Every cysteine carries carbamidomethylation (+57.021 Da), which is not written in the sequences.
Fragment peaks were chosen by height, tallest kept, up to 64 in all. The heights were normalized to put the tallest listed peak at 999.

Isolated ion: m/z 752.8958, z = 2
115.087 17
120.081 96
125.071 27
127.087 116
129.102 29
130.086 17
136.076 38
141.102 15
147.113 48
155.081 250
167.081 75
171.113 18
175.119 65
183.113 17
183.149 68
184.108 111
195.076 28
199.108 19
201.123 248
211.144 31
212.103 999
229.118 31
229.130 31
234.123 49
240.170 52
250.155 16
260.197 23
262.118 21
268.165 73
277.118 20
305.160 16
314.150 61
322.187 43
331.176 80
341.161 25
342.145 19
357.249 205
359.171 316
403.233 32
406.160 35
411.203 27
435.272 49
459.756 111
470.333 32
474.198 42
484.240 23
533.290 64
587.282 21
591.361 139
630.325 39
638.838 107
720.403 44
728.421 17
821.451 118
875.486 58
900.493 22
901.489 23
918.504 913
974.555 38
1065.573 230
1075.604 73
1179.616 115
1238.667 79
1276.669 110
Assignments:
Imm-F 120.081
internal PT-CO 171.113
y_1 175.119
internal IP-CO 183.149
internal PN-CO 184.108
internal PT 199.108
a_2 201.123
internal IP 211.144
internal PN 212.103
b_2 229.118
internal NF-CO 234.123
internal NF 262.118
y_2-NH3 305.160
y_2 322.187
internal PNF 359.171
y_3 435.272
y_8²⁺ 459.756
internal PTEGV 484.240
y_9²⁺ 533.290
b_5 587.282
y_5 591.361
y_11-NH3²⁺ 630.325
y_11²⁺ 638.838
y_6 720.403
y_7 821.451
y_8-H2O 900.493
y_8-H2O+i 901.489
y_8 918.504
y_9 1065.573
y_10 1179.616
y_11 1276.669
Top candidate: DIPNFPTEGVIFR 99%
Elemental formula: C70H105N17O20
Precursor error: +3.2 ppm
Explained intensity: 71%
Backbone bonds with an ion: 10 of 12
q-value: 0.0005
Neutral mass: 1503.777 Da

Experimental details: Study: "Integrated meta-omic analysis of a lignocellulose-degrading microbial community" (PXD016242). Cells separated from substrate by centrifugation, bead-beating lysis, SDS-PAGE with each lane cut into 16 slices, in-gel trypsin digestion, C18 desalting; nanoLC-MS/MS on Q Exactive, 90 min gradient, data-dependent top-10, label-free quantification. Conditions of this sample: organism: SEM1b microbial consortium (Ruminiclostridium thermocellum, Coprothermobacter proteolyticus, Methanothermobacter thermautotrophicus and others); material: cells from culture; medium: spruce cellulose medium; time: 13 h. Digestion enzyme: trypsin. Instrument = Q Exactive; fragmentation = HCD.